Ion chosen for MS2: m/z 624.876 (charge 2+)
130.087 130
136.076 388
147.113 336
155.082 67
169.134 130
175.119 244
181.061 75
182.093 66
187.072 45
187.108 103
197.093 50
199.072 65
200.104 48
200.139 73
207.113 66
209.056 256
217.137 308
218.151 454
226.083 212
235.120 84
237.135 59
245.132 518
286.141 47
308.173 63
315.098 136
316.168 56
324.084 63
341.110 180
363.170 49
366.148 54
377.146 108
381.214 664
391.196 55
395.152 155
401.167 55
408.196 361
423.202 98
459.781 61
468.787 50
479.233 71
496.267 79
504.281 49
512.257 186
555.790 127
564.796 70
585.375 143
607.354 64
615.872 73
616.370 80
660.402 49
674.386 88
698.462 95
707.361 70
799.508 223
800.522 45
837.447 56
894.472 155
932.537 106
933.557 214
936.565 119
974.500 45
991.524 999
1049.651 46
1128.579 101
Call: QALHTLPISLR
Assignment confidence: confident
Modifications: none
Chemical formula: C56H97N17O15
Explained intensity: 13%
Cleavages seen: 6 of 10
Measured neutral mass: 1247.737 Da
Interpreted peaks: 175.119 y1, 182.093 b2-18, 200.104 b2, 459.781 y8-18^2, 468.787 y8^2, 585.375 y5, 615.872 p-18^2, 616.370 p-17^2, 698.462 y6, 799.508 y7, 936.565 y8, 1049.651 y9
Another precursor seems to contribute: ENDVDAVHPGYGLLSER, charge 3, m/z 624.30; its peaks: 391.196 y3, 504.281 y4, 674.386 y6, 837.447 y7, 894.472 y8, 991.524 y9, 1128.579 y10

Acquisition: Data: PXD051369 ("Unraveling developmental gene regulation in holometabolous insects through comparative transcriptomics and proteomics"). The origin of the sample is Bombyx mori. The sample: material: whole animal; time: pupa, day 3 post-pupation; stage: pupa. Proteins were cut into peptides with trypsin. Instrument = Orbitrap Exploris 480; fragmentation = HCD.